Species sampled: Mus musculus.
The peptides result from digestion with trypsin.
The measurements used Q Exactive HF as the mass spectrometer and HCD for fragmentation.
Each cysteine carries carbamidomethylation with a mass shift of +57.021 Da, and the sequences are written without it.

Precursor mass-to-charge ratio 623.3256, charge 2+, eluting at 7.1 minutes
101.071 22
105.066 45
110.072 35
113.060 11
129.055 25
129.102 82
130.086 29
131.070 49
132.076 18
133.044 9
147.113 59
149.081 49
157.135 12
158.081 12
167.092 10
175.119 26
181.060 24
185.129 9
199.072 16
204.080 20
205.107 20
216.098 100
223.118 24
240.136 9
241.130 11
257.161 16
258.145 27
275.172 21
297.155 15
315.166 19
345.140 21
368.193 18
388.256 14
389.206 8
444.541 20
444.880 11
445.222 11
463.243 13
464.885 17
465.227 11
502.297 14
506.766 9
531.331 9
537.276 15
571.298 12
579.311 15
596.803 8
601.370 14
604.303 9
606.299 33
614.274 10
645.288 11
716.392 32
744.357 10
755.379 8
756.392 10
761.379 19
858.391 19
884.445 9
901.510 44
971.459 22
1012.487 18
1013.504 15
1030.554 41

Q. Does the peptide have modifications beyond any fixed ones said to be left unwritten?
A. No, none to report.

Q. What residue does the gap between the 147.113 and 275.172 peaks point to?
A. The spacing of 128.059 matches glutamine (Q), whose residue mass is 128.059.

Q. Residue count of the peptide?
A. 11 amino acid residues.

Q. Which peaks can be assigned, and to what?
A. 147.11 (y(1) +K), 275.17 (y(2) +Q), 388.26 (y(3) +L), 502.30 (y(4) +N), 601.37 (y(5) +V), 716.39 (y(6) +D), 901.51 (y(8) +GK), 1030.55 (y(9) +E), 216.10 (b(2) +SQ), 345.14 (b(3) +E), 645.29 (b(6) +GKD), 744.36 (b(7) +V), 858.39 (b(8) +N), 129.10 (y(1)-H2O), 130.09 (y(1)-NH3), 257.16 (y(2)-H2O), 258.15 (y(2)-NH3), 571.30 (y(10)-NH3^2), 199.07 (b(2)-NH3), 297.16 (int. EGK-H2O), 315.17 (int. EGK), 101.07 (Q immonium)

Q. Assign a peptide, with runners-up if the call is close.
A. SQEGKDVNLQK, 99%

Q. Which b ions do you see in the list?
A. b2, b3, b6, b7 and b8.

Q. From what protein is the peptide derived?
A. Centrosomal P4.1-associated protein (Cpap, Q569L8), residues 290 to 300.